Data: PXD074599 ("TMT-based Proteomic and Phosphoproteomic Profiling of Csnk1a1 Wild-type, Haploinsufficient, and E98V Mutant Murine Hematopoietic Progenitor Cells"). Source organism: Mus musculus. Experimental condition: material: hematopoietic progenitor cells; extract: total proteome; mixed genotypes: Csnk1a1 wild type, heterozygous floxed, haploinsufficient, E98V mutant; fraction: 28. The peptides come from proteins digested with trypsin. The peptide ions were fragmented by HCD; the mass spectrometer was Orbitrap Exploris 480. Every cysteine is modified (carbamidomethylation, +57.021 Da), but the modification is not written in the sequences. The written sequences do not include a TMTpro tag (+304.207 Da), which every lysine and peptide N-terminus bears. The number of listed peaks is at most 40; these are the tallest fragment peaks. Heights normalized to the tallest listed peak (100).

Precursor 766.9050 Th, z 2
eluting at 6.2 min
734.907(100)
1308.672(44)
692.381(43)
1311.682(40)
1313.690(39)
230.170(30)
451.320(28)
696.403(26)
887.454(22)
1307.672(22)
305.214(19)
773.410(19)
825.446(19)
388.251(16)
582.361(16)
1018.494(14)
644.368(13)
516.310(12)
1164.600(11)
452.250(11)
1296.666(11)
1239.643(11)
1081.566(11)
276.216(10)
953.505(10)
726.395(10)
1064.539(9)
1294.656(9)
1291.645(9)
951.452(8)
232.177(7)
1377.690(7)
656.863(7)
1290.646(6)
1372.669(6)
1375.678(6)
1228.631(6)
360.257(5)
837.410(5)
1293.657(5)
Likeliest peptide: M[+15.9949]QQENMK
Estimated confidence: 99%
PTMs: oxidation on M1
Elemental formula: C51[13C]14H111N13[15N]4O20S2
Calculated mass: 1531.7984 Da
Error: -1.9 ppm
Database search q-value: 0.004
Organism: Mus musculus
What each peak is: {"734.907": "parent-CH4SO^2+", "451.320": "y1", "696.403": "y3", "887.454": "b5-CH4SO", "305.214": "whole tag", "773.410": "b4-CH4SO", "825.446": "y4", "582.361": "y2", "1018.494": "b6-CH4SO", "644.368": "b3-CH4SO", "516.310": "b2-CH4SO", "452.250": "b1", "1081.566": "y6", "953.505": "y5", "1064.539": "y6-NH3", "951.452": "b5", "837.410": "b4"}